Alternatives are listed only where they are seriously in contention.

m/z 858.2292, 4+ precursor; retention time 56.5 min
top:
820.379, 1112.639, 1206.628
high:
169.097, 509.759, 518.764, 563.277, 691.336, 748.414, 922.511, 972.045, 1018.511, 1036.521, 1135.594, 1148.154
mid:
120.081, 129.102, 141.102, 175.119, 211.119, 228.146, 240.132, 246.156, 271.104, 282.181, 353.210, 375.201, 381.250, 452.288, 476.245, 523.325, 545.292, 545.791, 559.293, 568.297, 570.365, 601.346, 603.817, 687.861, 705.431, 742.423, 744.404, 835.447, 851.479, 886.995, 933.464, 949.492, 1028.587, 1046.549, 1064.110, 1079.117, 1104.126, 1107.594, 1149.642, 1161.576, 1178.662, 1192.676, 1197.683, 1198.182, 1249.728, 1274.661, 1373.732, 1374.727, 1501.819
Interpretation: ARPYLFSNSVAPAIVAASIKVLDLLEQSTEAR
Estimated probability: 0.99
PTMs: none | Formula: C154H253N41O47 | Monoisotopic mass: 3428.8668 Da | Observed mass: 3428.888 Da | Stretches of unproven order: A1-R2, P3-L5, S18-I19
Marked peaks: 120.081 (imm(F)); 141.102 (internal-AP-CO); 169.097 (internal-AP); 175.119 (y1+); 211.119 (b2-NH3+); 228.146 (b2+); 246.156 (y2+); 282.181 (internal-PAI); 375.201 (y3+); 381.250 (internal-PAIV); 452.288 (internal-PAIVA); 476.245 (y4+); 509.759 (b9-H2O++); 518.764 (b9++); 523.325 (internal-PAIVAA); 559.293 (b10-H2O++); 563.277 (y5+); 568.297 (b10++); 601.346 (b5+); 603.817 (b11++); 687.861 (b13++); 691.336 (y6+); 744.404 (b14++); 748.414 (b6+); 820.379 (y7+); 835.447 (b7+); 851.479 (y15++); 886.995 (y16++); 922.511 (y17++); 933.464 (y8+); 949.492 (b8+); 972.045 (y18++); 1018.511 (b9-H2O+); 1028.587 (y19++); 1036.521 (b9+); 1046.549 (y9+); 1064.110 (y20++); 1104.126 (y21-NH3++); 1107.594 (a10+); 1112.639 (y21++); 1135.594 (b10+); 1148.154 (y22++); 1161.576 (y10+); 1192.676 (b23++); 1197.683 (y23++); 1198.182 (y23++ iso1); 1206.628 (b11+); 1274.661 (y11+); 1373.732 (y12+); 1374.727 (b13+); 1501.819 (y13+)

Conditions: Biological source: Akkermansia muciniphila ATCC BAA-835. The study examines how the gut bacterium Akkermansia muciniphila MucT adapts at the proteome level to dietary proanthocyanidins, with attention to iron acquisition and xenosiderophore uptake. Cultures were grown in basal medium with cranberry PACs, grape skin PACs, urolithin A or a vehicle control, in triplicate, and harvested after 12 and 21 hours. Digestion of the proteins employed trypsin. Mass spectrometer: Orbitrap Exploris 480. Fragmentation method: HCD.